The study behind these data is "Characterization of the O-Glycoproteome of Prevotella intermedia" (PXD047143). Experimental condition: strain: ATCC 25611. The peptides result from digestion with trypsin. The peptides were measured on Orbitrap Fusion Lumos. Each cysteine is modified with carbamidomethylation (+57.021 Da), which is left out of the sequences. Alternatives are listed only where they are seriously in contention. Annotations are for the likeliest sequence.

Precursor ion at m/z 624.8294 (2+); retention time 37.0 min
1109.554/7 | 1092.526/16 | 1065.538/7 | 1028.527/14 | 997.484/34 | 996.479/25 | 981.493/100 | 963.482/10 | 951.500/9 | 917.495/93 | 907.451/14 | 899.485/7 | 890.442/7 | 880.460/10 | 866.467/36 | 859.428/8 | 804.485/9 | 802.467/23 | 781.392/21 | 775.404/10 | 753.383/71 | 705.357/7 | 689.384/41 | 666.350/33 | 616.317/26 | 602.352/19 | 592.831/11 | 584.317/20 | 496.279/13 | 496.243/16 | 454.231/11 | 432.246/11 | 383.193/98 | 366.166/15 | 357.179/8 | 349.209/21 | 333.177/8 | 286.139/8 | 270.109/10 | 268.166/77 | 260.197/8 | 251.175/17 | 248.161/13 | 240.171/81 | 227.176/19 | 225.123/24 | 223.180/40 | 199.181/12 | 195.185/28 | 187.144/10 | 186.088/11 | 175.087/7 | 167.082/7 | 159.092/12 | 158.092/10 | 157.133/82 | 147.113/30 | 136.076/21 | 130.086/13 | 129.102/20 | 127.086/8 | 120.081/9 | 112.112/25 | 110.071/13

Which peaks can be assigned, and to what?
- 147.113: y1 +K
- 248.161: y2 +T
- 349.209: y3 +T
- 496.243: y4 +M[+15.9949]
- 666.350: y6 +GL
- 753.383: y7 +S
- 866.467: y8 +L
- 981.493: y9 +D
- 1109.554: y10 +Q
- 268.166: b2 +[+26.0157]-LQ
- 383.193: b3 +D
- 496.279: b4 +L
- 129.102: y1-18
- 130.086: y1-17
- 432.246: y4-64
- 602.352: y6-64
- 689.384: y7-64
- 802.467: y8-64
- 917.495: y9-64
- 963.482: y9-18
- 1092.526: y10-17
- 366.166: b3-17
- 112.112: a1
- 240.171: a2
- 592.831: p-64^2
- 616.317: p-17^2
- 357.179: int. QDL

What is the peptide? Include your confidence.
[+26.0157]-LQDLSGLM[+15.9949]TTK [85%]